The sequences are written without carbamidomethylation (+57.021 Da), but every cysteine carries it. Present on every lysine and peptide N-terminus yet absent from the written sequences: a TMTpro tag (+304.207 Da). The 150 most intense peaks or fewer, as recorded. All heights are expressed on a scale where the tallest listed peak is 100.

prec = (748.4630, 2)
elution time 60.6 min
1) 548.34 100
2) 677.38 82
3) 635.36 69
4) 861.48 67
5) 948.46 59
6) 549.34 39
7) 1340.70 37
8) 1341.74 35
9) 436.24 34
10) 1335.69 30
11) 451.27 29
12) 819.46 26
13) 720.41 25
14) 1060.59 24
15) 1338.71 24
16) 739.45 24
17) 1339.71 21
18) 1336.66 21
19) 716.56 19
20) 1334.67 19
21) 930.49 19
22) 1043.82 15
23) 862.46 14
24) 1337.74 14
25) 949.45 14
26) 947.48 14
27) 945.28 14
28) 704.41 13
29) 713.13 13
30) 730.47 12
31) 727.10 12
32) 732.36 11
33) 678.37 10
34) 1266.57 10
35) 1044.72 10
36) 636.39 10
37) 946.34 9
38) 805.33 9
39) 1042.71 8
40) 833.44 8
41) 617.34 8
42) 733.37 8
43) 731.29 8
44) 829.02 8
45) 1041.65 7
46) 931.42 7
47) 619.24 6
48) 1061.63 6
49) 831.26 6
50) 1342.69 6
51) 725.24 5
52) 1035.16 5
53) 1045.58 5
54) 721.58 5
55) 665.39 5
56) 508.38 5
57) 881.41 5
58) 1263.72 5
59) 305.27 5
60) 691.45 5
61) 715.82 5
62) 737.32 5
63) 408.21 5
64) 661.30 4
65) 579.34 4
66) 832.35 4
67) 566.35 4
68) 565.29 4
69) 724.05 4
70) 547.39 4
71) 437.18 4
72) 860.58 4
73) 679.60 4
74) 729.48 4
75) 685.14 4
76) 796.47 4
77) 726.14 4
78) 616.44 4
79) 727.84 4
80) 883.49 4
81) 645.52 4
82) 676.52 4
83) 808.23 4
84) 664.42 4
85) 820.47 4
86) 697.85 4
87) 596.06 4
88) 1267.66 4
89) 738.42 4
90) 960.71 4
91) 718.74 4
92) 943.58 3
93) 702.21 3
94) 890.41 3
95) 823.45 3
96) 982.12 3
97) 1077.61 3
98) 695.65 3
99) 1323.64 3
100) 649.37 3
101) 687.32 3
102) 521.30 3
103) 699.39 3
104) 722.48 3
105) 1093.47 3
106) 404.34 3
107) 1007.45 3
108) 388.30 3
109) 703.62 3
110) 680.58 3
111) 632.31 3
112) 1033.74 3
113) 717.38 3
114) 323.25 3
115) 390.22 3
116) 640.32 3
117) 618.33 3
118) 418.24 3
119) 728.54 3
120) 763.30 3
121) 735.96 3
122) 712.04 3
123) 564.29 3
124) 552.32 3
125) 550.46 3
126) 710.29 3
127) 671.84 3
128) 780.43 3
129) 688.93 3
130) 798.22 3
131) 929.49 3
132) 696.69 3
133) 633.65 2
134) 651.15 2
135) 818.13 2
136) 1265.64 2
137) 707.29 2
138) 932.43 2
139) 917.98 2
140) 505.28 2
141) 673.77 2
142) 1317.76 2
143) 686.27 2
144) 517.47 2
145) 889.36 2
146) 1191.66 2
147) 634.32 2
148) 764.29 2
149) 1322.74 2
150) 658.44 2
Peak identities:
408.21 a1
436.24 b1
437.18 b1 M+1
451.27 y1
521.30 a2
548.34 y2
617.34 y3-H2O
635.36 y3
636.39 y3 M+1
649.37 a3
677.38 b3
678.37 b3 M+1
720.41 a4
730.47 y4-H2O or b4-H2O
739.45 prec-H2O++
819.46 y5
820.47 y5 M+1
833.44 a5
861.48 b5
862.46 b5 M+1
929.49 y6-H2O
930.49 b6-H2O or y6-NH3
947.48 y6
948.46 b6
949.45 b6 M+1
1042.71 y7-H2O
1060.59 y7
1061.63 y7 M+1
Best hit: MLQAISPK
Est. probability: 0.50
Lower-ranked matches: MLQALSPK (0.50)
Measured neutral mass: 1494.911 Da

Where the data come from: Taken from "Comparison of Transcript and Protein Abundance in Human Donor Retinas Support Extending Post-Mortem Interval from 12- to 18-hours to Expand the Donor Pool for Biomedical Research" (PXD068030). The sample derives from Homo sapiens. Experimental condition: material: retina (macular punch inferior to fovea); mixed in multiplex: post-mortem interval 12 h and 18 h, 7 donors; fraction: high pH fraction 35% acetonitrile. Proteins were digested with trypsin. Acquisition: CID on Orbitrap Eclipse. Fragment masses are of low resolution, good to about 0.5 m/z.